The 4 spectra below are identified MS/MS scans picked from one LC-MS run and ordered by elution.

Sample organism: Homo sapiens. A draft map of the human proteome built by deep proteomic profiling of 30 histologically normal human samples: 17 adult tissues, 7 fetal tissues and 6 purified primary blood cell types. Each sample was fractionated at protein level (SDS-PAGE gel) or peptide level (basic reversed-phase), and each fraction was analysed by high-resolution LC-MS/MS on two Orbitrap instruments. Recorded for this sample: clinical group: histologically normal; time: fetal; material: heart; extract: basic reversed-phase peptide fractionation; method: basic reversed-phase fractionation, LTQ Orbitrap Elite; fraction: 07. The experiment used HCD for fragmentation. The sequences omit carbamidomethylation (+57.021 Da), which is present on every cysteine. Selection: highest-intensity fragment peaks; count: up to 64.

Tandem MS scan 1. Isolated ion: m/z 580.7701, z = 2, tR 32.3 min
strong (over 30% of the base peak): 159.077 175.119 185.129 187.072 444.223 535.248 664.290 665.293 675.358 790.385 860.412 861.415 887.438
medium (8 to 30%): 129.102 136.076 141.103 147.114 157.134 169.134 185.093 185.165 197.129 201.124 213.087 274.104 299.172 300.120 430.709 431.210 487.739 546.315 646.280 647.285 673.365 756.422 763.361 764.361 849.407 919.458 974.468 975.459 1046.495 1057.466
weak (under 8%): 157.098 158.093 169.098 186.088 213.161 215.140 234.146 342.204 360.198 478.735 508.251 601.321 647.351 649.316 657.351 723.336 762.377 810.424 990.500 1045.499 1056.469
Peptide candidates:
1. DASPDEGWKR - 0.99
Backbone bonds with an ion: 7 of 9
Protein's organism: Homo sapiens
Ion assignments: 175.119: y(1) | 546.315: y(4) | 675.358: y(5) | 790.385: y(6) | 887.438: y(7) | 444.223: y(7)++ | 974.468: y(8) | 487.739: y(8)++ | 1045.499: y(9) | 187.072: b(2) | 274.104: b(3) | 158.093: y(1)-NH3 | 657.351: y(5)-H2O | 478.735: y(8)-H2O++ | 159.077: a(2) | 157.098: int SP-CO | 185.093: int SP | 213.087: int PD | 300.120: int SPD

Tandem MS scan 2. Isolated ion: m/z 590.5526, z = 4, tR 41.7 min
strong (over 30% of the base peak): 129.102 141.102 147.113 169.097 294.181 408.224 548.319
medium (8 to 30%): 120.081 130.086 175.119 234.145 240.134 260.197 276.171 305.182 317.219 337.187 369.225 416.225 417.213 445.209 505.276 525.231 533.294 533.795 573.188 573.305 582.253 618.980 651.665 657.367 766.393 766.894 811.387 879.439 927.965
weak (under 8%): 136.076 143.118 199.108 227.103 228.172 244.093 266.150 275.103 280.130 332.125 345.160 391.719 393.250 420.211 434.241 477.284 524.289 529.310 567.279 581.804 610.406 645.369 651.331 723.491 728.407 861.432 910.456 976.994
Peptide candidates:
1. APAPAPPPEPERPKEVEFDASK - 0.99
Backbone bonds with an ion: 12 of 21
Protein's organism: Homo sapiens
Ion assignments: 147.113: y(1) | 234.145: y(2) | 305.182: y(3) | 420.211: y(4) | 567.279: y(5) | 766.393: y(13)++ | 879.439: y(15)++ | 927.965: y(16)++ | 618.980: y(16)+++ | 651.331: y(17)+++ | 169.097: b(2) | 240.134: b(3) | 337.187: b(4) | 408.224: b(5) | 505.276: b(6) | 129.102: y(1)-H2O | 130.086: y(1)-NH3 | 141.102: a(2) | 477.284: a(6) | 199.108: int PE-CO | 227.103: int PE | 266.150: int PAP | 434.241: int PAPAP | 120.081: Imm-F | 651.665: y(17)+++ 13C | 766.894: y(13)++ 13C

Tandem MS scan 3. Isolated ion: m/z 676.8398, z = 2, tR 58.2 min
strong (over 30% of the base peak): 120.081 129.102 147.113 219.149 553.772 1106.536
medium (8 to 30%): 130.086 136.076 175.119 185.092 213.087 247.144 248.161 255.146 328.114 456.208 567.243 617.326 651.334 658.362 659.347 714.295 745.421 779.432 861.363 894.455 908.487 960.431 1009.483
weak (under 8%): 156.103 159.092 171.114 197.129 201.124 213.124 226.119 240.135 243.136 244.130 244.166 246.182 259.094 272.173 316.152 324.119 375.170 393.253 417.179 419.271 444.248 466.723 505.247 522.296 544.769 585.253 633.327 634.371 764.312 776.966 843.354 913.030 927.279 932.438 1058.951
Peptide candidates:
1. FVPDDKQ(deam)EFVK - 0.99
Backbone bonds with an ion: 9 of 10
Protein's organism: Homo sapiens
Ion assignments: 147.113: y(1) | 246.182: y(2) | 393.253: y(3) | 522.296: y(4) | 651.334: y(5) | 779.432: y(6) | 894.455: y(7) | 1009.483: y(8) | 505.247: y(8)++ | 1106.536: y(9) | 553.772: y(9)++ | 247.144: b(2) | 960.431: b(8) | 129.102: y(1)-H2O | 130.086: y(1)-NH3 | 633.327: y(5)-H2O | 544.769: y(9)-H2O++ | 219.149: a(2) | 932.438: a(8) | 185.092: int PD-CO | 197.129: int VP | 213.087: int PD | 244.130: int DK | 259.094: int Q(deam)E | 328.114: int PDD | 456.208: int PDDK | 585.253: int PDDKQ(deam) | 714.295: int PDDKQ(deam)E | 120.081: Imm-F

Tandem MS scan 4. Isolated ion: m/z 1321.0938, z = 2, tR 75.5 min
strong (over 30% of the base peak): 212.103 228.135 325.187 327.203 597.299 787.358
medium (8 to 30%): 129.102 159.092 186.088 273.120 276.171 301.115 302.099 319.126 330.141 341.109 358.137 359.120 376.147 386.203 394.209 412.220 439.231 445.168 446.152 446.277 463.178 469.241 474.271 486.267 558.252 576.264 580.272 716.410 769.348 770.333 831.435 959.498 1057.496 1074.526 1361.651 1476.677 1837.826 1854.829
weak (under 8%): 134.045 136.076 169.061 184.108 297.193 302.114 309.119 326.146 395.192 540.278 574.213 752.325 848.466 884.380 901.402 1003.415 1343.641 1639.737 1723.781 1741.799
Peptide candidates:
1. LNVFKNDQDTWDYTNPNLSGQGD - 0.99
Backbone bonds with an ion: 17 of 22
Protein's organism: Homo sapiens
Ion assignments: 134.045: y(1) | 319.126: y(3) | 376.147: y(4) | 463.178: y(5) | 576.264: y(6) | 787.358: y(8) | 901.402: y(9) | 228.135: b(2) | 327.203: b(3) | 474.271: b(4) | 716.410: b(6) | 831.435: b(7) | 959.498: b(8) | 1074.526: b(9) | 1361.651: b(11) | 1476.677: b(12) | 1639.737: b(13) | 1854.829: b(15) | 301.115: y(3)-H2O | 302.099: y(3)-NH3 | 358.137: y(4)-H2O | 359.120: y(4)-NH3 | 445.168: y(5)-H2O | 446.152: y(5)-NH3 | 558.252: y(6)-H2O | 769.348: y(8)-H2O | 770.333: y(8)-NH3 | 884.380: y(9)-NH3 | 1057.496: b(9)-NH3 | 1343.641: b(11)-H2O | 446.277: a(4) | 184.108: int NP-CO | 186.088: int GQ | 212.103: int NP | 273.120: int SGQ | 276.171: int FK | 302.114: int WD | 325.187: int PNL | 326.146: int NPN | 330.141: int SGQG | 386.203: int LSGQ | 412.220: int PNLS | 439.231: int NPNL | 469.241: int PNLSG | 597.299: int PNLSGQ | 136.076: Imm-Y | 159.092: Imm-W